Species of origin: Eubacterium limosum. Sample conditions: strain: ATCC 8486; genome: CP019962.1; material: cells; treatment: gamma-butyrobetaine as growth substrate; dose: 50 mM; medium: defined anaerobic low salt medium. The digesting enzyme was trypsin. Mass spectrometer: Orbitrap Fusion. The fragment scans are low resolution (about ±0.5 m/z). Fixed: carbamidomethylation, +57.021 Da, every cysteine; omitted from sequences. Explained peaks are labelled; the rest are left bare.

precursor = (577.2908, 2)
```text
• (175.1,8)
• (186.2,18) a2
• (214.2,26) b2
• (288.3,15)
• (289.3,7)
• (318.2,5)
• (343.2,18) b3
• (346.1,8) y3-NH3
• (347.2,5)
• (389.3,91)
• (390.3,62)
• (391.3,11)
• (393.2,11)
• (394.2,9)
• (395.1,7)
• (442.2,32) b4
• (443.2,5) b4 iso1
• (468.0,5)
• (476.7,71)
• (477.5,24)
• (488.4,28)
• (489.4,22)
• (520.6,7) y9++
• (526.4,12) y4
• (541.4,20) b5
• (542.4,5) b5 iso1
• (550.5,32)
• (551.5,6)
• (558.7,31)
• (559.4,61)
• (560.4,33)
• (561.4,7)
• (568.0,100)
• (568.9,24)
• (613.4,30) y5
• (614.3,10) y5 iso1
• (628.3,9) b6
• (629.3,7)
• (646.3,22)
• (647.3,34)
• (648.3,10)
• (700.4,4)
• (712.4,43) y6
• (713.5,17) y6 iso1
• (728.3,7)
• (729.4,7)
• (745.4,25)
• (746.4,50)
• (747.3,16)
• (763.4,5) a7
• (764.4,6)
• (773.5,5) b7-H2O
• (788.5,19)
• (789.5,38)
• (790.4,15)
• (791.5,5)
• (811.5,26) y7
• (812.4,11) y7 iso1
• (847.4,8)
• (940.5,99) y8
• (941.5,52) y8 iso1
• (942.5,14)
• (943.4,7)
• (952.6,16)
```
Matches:
1) NVEVVSYDTK | very high
Calculated mass: 1152.5663 Da | Cleavages seen: 6 of 9 | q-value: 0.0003 | Stretches of unproven order: Y7-K10